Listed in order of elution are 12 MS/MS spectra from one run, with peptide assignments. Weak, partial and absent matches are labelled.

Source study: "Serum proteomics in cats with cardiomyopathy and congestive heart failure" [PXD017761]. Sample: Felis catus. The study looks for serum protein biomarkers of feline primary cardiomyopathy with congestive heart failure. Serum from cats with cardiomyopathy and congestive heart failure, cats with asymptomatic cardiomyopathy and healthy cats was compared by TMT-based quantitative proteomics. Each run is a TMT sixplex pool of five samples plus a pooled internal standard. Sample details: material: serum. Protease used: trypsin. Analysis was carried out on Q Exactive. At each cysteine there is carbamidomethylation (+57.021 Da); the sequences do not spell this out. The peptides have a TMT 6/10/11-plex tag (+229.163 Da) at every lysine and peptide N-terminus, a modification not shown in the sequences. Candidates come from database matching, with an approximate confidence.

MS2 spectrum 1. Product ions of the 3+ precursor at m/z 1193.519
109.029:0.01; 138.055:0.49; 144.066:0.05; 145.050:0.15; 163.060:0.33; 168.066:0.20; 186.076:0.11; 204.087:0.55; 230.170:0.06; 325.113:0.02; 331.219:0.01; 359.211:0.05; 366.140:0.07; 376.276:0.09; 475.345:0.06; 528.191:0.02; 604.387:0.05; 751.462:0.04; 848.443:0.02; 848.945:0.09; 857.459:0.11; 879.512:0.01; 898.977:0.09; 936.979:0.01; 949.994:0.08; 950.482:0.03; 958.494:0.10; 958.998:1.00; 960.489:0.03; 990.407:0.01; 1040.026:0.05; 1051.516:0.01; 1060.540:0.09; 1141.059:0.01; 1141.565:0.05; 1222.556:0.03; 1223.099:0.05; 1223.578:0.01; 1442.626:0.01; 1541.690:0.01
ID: ESN(+1864.63)SSTQFEVK - fairly high
Chemical formula: C138[13C]8H238N18[15N]2O81; Calculated monoisotopic mass: 3577.5328 Da; Bond coverage: 6 of 10; Precursor neutral mass: 3577.535 Da
Fragment matches: HexNAc fragment oxonium = 138.055, HexNAc fragment oxonium = 144.066, HexNAc-2H2O oxonium = 168.066, HexNAc-H2O oxonium = 186.076, HexNAc oxonium = 204.087, intact tag = 230.170, a1 = 331.219, b1 = 359.211, HexHexNAc oxonium = 366.140, y1 = 376.276, y2 = 475.345, Hex2HexNAc oxonium = 528.191, y3 = 604.387, y4 = 751.462, Y0²⁺ = 857.459, y5 = 879.512, Y1²⁺ = 958.998, Y2²⁺ = 1060.540, Y3²⁺ = 1141.565, b9-NH3 = 1222.556

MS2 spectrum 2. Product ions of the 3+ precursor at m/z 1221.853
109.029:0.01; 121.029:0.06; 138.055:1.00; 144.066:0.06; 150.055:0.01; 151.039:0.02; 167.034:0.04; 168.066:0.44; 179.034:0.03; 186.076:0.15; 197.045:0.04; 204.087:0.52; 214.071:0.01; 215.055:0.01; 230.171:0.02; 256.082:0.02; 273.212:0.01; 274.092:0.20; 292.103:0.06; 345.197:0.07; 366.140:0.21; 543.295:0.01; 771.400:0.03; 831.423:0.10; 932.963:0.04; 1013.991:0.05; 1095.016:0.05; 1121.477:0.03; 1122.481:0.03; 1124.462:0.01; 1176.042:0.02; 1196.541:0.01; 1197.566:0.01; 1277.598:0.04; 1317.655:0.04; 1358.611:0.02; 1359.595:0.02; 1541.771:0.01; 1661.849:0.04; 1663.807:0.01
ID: DPTPVAN(+2204.77)CTVR - fairly high
Chemical formula: C142[13C]4H240N23[15N]O81S; Calculated monoisotopic mass: 3662.5224 Da; Bond coverage: 2 of 10; Precursor neutral mass: 3662.537 Da
Fragment matches: HexNAc fragment oxonium = 138.055, HexNAc fragment oxonium = 144.066, HexNAc-2H2O oxonium = 168.066, HexNAc-H2O oxonium = 186.076, HexNAc oxonium = 204.087, intact tag = 230.171, NeuAc-H2O oxonium = 274.092, NeuAc oxonium = 292.103, b1 = 345.197, HexHexNAc oxonium = 366.140, b3 = 543.295, Y1²⁺ = 831.423, Y2²⁺ = 932.963, Y3²⁺ = 1013.991, Y4²⁺ = 1095.016, Y5²⁺ = 1176.042, Y1 = 1661.849

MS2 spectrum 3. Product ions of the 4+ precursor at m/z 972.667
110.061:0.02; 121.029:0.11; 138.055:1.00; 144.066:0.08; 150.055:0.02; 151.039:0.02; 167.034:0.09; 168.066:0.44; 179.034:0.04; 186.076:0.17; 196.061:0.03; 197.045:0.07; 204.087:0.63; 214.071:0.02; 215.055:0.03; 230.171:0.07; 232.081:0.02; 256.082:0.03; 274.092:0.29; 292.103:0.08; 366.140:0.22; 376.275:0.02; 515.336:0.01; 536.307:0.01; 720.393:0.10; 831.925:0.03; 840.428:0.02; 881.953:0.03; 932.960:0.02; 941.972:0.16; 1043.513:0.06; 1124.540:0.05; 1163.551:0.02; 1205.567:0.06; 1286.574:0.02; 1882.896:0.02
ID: SGNWSAQPSCK with an N-glycan of about 2206 Da, composition not settled, taking the precursor as the M+2 isotope peak - fairly high
Precursor neutral mass: 3886.639 Da
Fragment matches: HexNAc fragment oxonium = 138.055, HexNAc fragment oxonium = 144.066, HexNAc-2H2O oxonium = 168.066, HexNAc-H2O oxonium = 186.076, HexNAc oxonium = 204.087, intact tag = 230.171, NeuAc-H2O oxonium = 274.092, NeuAc oxonium = 292.103, HexHexNAc oxonium = 366.140, y1 = 376.275, y2 = 536.307, y4 = 720.393, Y0²⁺ = 840.428, Y1²⁺ = 941.972, Y2²⁺ = 1043.513, Y3²⁺ = 1124.540, Y4²⁺ = 1205.567, b10-H2O = 1286.574

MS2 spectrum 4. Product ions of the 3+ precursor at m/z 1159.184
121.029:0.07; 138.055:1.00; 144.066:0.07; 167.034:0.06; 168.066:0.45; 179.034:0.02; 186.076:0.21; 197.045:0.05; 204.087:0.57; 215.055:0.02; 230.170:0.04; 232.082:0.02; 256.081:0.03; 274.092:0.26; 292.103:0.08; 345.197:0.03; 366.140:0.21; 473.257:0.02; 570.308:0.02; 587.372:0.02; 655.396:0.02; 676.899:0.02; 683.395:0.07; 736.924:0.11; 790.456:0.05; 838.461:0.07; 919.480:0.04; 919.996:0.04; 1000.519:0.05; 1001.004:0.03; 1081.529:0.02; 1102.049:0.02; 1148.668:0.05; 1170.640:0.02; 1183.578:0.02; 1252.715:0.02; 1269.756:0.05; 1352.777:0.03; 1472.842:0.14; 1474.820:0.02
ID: DQPIPN(+2204.77)K isolated at M+1 - fairly high
Chemical formula: C135[13C]8H234N18[15N]2O77; Calculated monoisotopic mass: 3473.5219 Da; Bond coverage: 4 of 6; Precursor neutral mass: 3474.530 Da (M+1 peak)
Fragment matches: HexNAc fragment oxonium = 138.055, HexNAc fragment oxonium = 144.066, HexNAc-2H2O oxonium = 168.066, HexNAc-H2O oxonium = 186.076, HexNAc oxonium = 204.087, intact tag = 230.170, NeuAc-H2O oxonium = 274.092, NeuAc oxonium = 292.103, b1 = 345.197, HexHexNAc oxonium = 366.140, b2 = 473.257, b3 = 570.308, y3 = 587.372, a4 = 655.396, b4 = 683.395, Y1²⁺ = 736.924, Y2²⁺ = 838.461, Y3²⁺ = 919.480, Y4²⁺ = 1000.519, Y5²⁺ = 1081.529, Y0 = 1269.756, Y1 = 1472.842

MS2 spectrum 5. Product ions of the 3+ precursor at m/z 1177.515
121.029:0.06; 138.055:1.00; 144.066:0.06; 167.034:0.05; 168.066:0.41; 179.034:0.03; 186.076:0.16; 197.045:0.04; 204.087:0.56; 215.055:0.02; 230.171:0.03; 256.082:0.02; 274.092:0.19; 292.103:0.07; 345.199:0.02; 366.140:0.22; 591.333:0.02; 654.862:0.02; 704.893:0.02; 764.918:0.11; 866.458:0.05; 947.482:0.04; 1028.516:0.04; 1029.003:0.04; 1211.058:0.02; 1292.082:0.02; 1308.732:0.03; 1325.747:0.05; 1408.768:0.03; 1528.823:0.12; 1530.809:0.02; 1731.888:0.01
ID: DFVN(+2204.77)ASSK - fairly high
Chemical formula: C137[13C]8H234N18[15N]2O79; Calculated monoisotopic mass: 3529.5117 Da; Bond coverage: 2 of 7; Precursor neutral mass: 3529.523 Da
Fragment matches: HexNAc fragment oxonium = 138.055, HexNAc fragment oxonium = 144.066, HexNAc-2H2O oxonium = 168.066, HexNAc-H2O oxonium = 186.076, HexNAc oxonium = 204.087, intact tag = 230.171, NeuAc-H2O oxonium = 274.092, NeuAc oxonium = 292.103, b1 = 345.199, HexHexNAc oxonium = 366.140, b3 = 591.333, Y1²⁺ = 764.918, Y2²⁺ = 866.458, Y3²⁺ = 947.482, Y4²⁺ = 1028.516, Y0 = 1325.747, Y1 = 1528.823, Y2 = 1731.888

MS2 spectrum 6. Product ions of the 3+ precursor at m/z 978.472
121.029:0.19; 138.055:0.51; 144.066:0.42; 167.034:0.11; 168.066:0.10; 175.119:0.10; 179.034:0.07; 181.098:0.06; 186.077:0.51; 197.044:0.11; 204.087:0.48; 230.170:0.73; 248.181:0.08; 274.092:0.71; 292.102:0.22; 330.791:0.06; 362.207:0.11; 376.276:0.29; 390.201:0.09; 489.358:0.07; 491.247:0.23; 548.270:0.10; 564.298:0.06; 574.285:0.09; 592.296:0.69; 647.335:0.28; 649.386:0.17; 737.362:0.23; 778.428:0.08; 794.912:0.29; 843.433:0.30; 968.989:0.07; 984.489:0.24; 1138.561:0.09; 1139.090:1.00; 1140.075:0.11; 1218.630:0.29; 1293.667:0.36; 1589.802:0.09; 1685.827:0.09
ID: CTTPPPTPGPTYECLK and O-linked sugar of composition HexNAc1Hex1NeuAc1 (+656.228 Da), position not fixed by the fragments - fairly high
Precursor neutral mass: 2932.394 Da
Fragment matches: HexNAc fragment oxonium = 138.055, HexNAc fragment oxonium = 144.066, HexNAc-2H2O oxonium = 168.066, HexNAc-H2O oxonium = 186.077, HexNAc oxonium = 204.087, intact tag = 230.170, NeuAc-H2O oxonium = 274.092, NeuAc oxonium = 292.102, a1 = 362.207, y1 = 376.276, b1 = 390.201, y2 = 489.358, b2 = 491.247, a3 = 564.298, b3-H2O = 574.285, b3 = 592.296, y9²⁺ = 647.335, y3 = 649.386, y4 = 778.428, y12²⁺ = 794.912, y13²⁺ = 843.433, b7 = 984.489, b9 = 1138.561, Y0²⁺ = 1139.090, y9 = 1293.667

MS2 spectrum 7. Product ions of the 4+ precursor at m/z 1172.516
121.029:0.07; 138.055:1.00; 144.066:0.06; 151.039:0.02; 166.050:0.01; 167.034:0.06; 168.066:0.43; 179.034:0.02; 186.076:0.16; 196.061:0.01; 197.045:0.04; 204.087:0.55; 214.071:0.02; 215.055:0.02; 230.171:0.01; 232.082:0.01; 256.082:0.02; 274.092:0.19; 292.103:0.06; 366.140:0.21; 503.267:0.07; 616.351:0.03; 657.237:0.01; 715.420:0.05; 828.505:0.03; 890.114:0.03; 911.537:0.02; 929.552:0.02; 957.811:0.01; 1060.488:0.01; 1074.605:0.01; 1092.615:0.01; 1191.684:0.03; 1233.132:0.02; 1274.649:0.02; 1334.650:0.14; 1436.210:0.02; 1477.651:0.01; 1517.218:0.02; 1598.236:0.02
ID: SADLVLTYVGPQHVGNYSCR, glycosylated (about 2222 Da of glycan, composition uncertain) - fairly high
Precursor neutral mass: 4686.035 Da
Fragment matches: HexNAc fragment oxonium = 138.055, HexNAc fragment oxonium = 144.066, HexNAc-2H2O oxonium = 168.066, HexNAc-H2O oxonium = 186.076, HexNAc oxonium = 204.087, intact tag = 230.171, NeuAc-H2O oxonium = 274.092, NeuAc oxonium = 292.103, HexHexNAc oxonium = 366.140, b3 = 503.267, b4 = 616.351, HexHexNAcNeuAc oxonium = 657.237, b5 = 715.420, b6 = 828.505, Y1³⁺ = 890.114, b7-H2O = 911.537, b7 = 929.552, Y2³⁺ = 957.811, b8-H2O = 1074.605, b8 = 1092.615, b9 = 1191.684, Y0²⁺ = 1233.132, Y2²⁺ = 1436.210

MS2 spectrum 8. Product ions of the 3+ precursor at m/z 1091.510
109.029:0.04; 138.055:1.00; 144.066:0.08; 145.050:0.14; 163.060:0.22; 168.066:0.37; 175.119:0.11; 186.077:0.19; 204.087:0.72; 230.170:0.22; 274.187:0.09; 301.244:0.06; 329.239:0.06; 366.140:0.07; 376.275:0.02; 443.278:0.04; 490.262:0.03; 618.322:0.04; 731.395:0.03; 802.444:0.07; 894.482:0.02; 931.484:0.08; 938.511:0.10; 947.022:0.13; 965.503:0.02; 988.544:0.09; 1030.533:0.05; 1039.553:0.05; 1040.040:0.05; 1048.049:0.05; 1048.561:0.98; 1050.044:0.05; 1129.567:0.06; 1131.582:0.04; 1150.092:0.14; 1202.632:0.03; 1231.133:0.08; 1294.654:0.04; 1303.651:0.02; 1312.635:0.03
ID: VN(+1378.48)FTATVEALQSEVR isolated at M+1 - fairly high
Chemical formula: C132[13C]4H224N23[15N]O67; Calculated monoisotopic mass: 3270.4963 Da; Bond coverage: 11 of 14; Precursor neutral mass: 3271.508 Da (M+1 peak)
Fragment matches: HexNAc fragment oxonium = 138.055, HexNAc fragment oxonium = 144.066, HexNAc-2H2O oxonium = 168.066, y1 = 175.119, HexNAc-H2O oxonium = 186.077, HexNAc oxonium = 204.087, intact tag = 230.170, y2 = 274.187, a1 = 301.244, b1 = 329.239, HexHexNAc oxonium = 366.140, b2 = 443.278, y4 = 490.262, y5 = 618.322, y6 = 731.395, y7 = 802.444, y8 = 931.484, Y0²⁺ = 947.022, Y1²⁺ = 1048.561, y10 = 1131.582, Y2²⁺ = 1150.092, y11 = 1202.632, Y3²⁺ = 1231.133

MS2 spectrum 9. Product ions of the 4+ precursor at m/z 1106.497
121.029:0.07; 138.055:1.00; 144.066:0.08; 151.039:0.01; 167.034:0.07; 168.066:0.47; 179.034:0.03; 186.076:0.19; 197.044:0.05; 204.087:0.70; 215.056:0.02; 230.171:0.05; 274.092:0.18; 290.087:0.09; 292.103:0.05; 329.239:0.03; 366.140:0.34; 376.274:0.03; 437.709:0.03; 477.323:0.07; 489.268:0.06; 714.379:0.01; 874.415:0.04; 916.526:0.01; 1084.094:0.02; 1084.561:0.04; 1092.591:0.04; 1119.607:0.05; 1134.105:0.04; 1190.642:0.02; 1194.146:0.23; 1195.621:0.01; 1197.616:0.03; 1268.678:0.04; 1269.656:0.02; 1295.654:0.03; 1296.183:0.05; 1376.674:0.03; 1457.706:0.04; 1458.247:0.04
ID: VCPQCPLLAPLNDTK carrying about 2239 Da of N-glycan of unsettled composition - fairly high
Precursor neutral mass: 4421.959 Da
Fragment matches: HexNAc fragment oxonium = 138.055, HexNAc fragment oxonium = 144.066, HexNAc-2H2O oxonium = 168.066, HexNAc-H2O oxonium = 186.076, HexNAc oxonium = 204.087, intact tag = 230.171, b1 = 329.239, HexHexNAc oxonium = 366.140, y1 = 376.274, y2 = 477.323, b2 = 489.268, b4 = 714.379, b5 = 874.415, y6 = 916.526, b7 = 1084.561, Y0²⁺ = 1092.591, Y1²⁺ = 1194.146, b8 = 1197.616, b9 = 1268.678, Y2²⁺ = 1295.654, Y4²⁺ = 1457.706

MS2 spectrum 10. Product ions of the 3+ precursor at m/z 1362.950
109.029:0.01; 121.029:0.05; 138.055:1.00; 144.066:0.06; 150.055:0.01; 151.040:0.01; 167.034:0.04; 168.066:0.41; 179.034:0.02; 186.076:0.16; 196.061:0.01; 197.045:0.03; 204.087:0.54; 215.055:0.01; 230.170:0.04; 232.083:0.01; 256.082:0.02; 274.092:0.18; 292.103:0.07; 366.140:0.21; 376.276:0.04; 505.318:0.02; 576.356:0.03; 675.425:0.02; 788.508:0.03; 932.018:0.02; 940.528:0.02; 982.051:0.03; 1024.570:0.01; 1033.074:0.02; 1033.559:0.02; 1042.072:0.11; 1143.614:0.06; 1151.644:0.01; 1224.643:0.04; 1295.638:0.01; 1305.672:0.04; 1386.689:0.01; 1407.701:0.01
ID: GN(+2204.77)QSLFTDLVAEK isolated at M+2 - fairly high
Chemical formula: C162[13C]8H276N24[15N]2O87; Calculated monoisotopic mass: 4083.8181 Da; Bond coverage: 6 of 12; Precursor neutral mass: 4085.828 Da (M+2 peak)
Fragment matches: HexNAc fragment oxonium = 138.055, HexNAc fragment oxonium = 144.066, HexNAc-2H2O oxonium = 168.066, HexNAc-H2O oxonium = 186.076, HexNAc oxonium = 204.087, intact tag = 230.170, NeuAc-H2O oxonium = 274.092, NeuAc oxonium = 292.103, HexHexNAc oxonium = 366.140, y1 = 376.276, y2 = 505.318, y3 = 576.356, y4 = 675.425, y5 = 788.508, Y0²⁺ = 940.528, Y1²⁺ = 1042.072, Y2²⁺ = 1143.614, y8 = 1151.644, Y3²⁺ = 1224.643, Y4²⁺ = 1305.672, Y5²⁺ = 1386.689

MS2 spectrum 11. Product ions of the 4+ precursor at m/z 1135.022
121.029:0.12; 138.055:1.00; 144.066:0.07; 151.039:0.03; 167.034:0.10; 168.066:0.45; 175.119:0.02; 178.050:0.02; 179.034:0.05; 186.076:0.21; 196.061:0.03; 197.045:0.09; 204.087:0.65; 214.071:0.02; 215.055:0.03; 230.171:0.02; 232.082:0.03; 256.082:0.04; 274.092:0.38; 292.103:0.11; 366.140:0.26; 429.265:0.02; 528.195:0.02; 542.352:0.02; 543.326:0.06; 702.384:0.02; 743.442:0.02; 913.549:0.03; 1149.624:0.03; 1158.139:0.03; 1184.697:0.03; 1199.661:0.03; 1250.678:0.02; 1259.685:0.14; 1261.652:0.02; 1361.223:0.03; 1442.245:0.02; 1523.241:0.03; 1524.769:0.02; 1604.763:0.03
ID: AGALCLSNDTGLGLSLPASLR carrying about 2222 Da of N-glycan of unsettled composition - fairly high
Precursor neutral mass: 4536.059 Da
Fragment matches: HexNAc fragment oxonium = 138.055, HexNAc fragment oxonium = 144.066, HexNAc-2H2O oxonium = 168.066, y1 = 175.119, HexNAc-H2O oxonium = 186.076, HexNAc oxonium = 204.087, intact tag = 230.171, NeuAc-H2O oxonium = 274.092, NeuAc oxonium = 292.103, HexHexNAc oxonium = 366.140, b3 = 429.265, Hex2HexNAc oxonium = 528.195, b4 = 542.352, y5 = 543.326, b5 = 702.384, y7 = 743.442, y9 = 913.549, Y0²⁺ = 1158.139, y12 = 1184.697, Y1²⁺ = 1259.685, Y2²⁺ = 1361.223, Y3²⁺ = 1442.245

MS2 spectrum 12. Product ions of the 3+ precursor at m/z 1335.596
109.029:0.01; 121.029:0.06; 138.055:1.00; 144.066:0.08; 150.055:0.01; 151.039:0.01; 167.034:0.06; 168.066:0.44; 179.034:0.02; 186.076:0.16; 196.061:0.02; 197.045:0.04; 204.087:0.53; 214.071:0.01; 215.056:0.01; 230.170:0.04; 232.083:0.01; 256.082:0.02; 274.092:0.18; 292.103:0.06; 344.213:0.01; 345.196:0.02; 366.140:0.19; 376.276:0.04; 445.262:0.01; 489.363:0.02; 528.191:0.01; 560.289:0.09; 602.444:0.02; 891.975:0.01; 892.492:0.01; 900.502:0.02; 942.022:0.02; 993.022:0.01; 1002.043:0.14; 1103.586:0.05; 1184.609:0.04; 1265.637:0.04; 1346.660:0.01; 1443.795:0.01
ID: unidentified
Precursor neutral mass: 4003.766 Da